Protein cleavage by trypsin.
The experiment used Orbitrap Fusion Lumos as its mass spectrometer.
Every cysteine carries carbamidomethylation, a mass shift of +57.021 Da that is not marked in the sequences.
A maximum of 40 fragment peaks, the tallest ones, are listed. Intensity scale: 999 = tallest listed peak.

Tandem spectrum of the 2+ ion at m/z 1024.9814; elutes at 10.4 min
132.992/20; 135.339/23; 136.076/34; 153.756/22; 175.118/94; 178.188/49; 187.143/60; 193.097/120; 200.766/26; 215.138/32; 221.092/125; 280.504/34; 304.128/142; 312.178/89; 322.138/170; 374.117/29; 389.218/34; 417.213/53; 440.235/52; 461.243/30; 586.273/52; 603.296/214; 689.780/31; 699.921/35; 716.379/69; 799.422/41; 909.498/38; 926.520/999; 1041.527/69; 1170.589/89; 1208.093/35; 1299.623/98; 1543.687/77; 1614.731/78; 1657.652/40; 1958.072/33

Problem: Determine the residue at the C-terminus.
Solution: R (arginine).

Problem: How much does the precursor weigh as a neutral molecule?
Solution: It is 2047.948 Da, since (m/z − 1.00728) × 2 gives that value.

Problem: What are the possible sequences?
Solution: GYTLADEEEDPLIYQHR
Probability: 0.99

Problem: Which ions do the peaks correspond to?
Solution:
y1	175.118
y2	312.178
y3	440.235
y4	603.296
y5	716.379
y7	926.520
y9	1170.589
y10	1299.623
y12	1543.687
y13	1614.731
b2	221.092
b3	322.138
y4-NH3	586.273
y7-NH3	909.498
b3-H2O	304.128
b4-H2O	417.213
a2	193.097
TL-CO internal	187.143
TL internal	215.138
DEE internal	374.117
imm Y	136.076

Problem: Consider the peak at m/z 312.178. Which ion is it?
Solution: Ion y2 is the peak at m/z 312.178: the last 2 residues (HR), charge 1+.